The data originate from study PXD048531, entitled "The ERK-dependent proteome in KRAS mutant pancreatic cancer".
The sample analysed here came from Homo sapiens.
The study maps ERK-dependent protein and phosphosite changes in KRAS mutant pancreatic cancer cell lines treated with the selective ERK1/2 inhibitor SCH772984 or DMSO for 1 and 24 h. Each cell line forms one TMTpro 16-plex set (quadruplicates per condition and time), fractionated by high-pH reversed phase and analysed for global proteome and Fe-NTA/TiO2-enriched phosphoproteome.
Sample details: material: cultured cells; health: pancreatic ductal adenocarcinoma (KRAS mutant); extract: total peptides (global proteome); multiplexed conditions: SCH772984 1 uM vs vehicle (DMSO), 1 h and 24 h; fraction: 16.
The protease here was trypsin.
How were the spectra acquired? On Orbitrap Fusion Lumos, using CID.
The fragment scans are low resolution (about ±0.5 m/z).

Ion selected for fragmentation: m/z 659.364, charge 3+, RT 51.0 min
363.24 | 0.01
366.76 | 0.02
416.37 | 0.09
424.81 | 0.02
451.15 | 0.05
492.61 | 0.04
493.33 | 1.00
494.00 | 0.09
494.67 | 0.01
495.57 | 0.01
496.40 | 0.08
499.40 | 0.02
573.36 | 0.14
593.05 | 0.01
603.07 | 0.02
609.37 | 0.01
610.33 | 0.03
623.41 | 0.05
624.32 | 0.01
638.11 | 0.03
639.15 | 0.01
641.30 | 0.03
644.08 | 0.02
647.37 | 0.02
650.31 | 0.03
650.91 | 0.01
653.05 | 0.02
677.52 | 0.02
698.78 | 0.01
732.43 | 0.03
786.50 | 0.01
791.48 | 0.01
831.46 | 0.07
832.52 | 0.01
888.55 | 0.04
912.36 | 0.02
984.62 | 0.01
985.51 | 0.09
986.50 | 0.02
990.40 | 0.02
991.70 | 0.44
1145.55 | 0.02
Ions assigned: 416.37: b(5) 2+ | 451.15: y(1) | 493.33: y(7) 2+ | 496.40: b(6) 2+ | 573.36: y(8) 2+ | 623.41: y(3) | 624.32: y(3) iso1 | 732.43: b(4) | 831.46: b(5) | 832.52: b(5) iso1 | 888.55: y(6) | 985.51: y(7) | 986.50: y(7) iso1 | 991.70: b(6)
What it could be:
  [TMTpro]-AVQEVC[Carbamidomethyl]PPPAGDK[TMTpro] [99%]
Formula: C74[13C]14H144N18[15N]4O26S
Monoisotopic mass: 1975.0694 Da
Explained intensity: 79%
Protein match: ATP-dependent DNA helicase DDX31 (DDX31, Q9H8H2)
Location: 459-471
Species: Homo sapiens
Measured neutral mass: 1975.070 Da
Order taken from the database: A1-E4, P8-A10, G11-D12